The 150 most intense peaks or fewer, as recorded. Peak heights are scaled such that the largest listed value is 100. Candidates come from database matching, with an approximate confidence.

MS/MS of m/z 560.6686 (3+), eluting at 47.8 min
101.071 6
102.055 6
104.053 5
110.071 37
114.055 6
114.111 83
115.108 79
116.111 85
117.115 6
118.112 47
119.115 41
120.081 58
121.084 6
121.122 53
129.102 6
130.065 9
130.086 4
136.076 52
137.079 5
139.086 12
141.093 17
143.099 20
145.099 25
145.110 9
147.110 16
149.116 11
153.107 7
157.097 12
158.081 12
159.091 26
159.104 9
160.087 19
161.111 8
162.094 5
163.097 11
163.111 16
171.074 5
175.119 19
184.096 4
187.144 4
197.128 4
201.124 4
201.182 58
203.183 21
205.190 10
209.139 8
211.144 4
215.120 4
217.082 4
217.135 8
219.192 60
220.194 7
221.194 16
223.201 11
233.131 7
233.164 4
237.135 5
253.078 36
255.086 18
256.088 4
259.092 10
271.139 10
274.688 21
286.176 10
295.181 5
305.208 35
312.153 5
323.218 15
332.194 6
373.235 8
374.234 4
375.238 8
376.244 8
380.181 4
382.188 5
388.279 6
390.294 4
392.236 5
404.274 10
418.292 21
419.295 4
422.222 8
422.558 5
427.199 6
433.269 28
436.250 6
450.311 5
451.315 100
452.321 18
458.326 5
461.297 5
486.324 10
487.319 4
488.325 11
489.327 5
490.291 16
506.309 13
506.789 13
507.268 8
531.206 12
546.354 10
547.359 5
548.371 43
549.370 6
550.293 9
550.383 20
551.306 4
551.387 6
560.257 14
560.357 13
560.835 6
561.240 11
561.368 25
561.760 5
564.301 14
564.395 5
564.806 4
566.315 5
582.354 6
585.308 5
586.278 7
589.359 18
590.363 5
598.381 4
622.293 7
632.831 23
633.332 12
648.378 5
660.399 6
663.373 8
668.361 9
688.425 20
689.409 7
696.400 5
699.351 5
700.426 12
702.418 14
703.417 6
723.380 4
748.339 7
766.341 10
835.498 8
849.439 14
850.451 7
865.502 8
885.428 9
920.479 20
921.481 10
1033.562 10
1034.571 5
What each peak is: y1 +K[iTRAQ8plex] = 451.32, y2 +P = 548.37, y2^2 = 274.69, b1 +[iTRAQ8plex]-M = 436.25, b2 +N = 550.29, b3 +L = 663.37, b5 +AD = 849.44, b6 +A = 920.48, b7 +L = 1033.56, imm(M) = 104.05, reporter ion = 114.11, reporter ion = 115.11, reporter ion = 116.11, reporter ion = 117.12, reporter ion = 118.11, reporter ion = 119.12, reporter ion = 121.12, y1 13C = 452.32, y2 13C = 549.37, b6 13C = 921.48, b7 13C = 1034.57
Best hit: [iTRAQ8plex]-MNLADALVPK[iTRAQ8plex]
Match confidence: 99%
Mods: an iTRAQ 8-plex tag on the N-terminus and an iTRAQ 8-plex tag on K10
Monoisotopic mass: 1678.9901 Da
Backbone bonds with an ion: 8 of 9
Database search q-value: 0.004
Protein: cAMP-dependent protein kinase type II regulatory subunit (C7M84_015399, A0A3R7Q288)
Species: Penaeus vannamei

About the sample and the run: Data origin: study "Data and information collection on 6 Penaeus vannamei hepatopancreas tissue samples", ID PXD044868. Sample species: Penaeus vannamei. Recorded for this sample: material: hepatopancreas; treatment: white spot syndrome virus infection; time: 12 h post infection. The protease used was trypsin. Mass spectrometer: Q Exactive HF.